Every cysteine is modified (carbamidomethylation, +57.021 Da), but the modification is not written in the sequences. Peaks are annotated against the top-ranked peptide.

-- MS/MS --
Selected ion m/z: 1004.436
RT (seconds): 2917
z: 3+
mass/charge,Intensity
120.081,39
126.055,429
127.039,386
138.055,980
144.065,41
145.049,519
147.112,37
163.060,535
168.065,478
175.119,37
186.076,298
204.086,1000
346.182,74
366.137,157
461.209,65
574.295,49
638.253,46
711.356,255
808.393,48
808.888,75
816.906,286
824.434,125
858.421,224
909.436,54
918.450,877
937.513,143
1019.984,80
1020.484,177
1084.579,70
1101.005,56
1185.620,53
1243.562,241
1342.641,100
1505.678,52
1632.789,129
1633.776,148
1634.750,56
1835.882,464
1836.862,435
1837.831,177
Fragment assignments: y1 (175.119); y3 (346.182); y4 (461.209); y5 (574.295); y6 (711.356); y7 (824.434); y8 (937.513); y9 (1084.579); y10 (1185.620); ox HexNAc fragment (138.055); ox HexNAc fragment (144.065); ox HexNAc-2H2O (168.065); ox HexNAc-H2O (186.076); ox HexNAc (204.086); ox HexHexNAc (366.137); Y0²⁺ (816.906); Y1²⁺ (918.450); Y2²⁺ (1019.984); Y3²⁺ (1101.005); Y0 (1632.789); Y1 (1835.882); imm(F) (120.081); Y2²⁺ M+1 (1020.484)
Matches:
* FGN(HexNAc2Hex6)ETFIIHLDNGR (fairly confident)
Modified residues: an N-glycan of composition HexNAc2Hex6 on N3; Chemical formula: C125H195N23O62; Matched intensity: 62%; Protein: Extracellular serine/threonine protein kinase FAM20C (FAM20C, Q8IXL6); Position in protein: 468-481; Taxon: Homo sapiens; Stretches of unproven order: F1-E4, N12-G13

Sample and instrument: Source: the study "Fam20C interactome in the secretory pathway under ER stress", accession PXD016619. Sample source (organism): Homo sapiens. Conditions of this sample: strain: HepG2; material: cells; genotype: FLAG-tagged Fam20C overexpression; extract: anti-FLAG immunoprecipitation, in-gel digest. Digest: trypsin. Instrument: Q Exactive (fragmentation by HCD).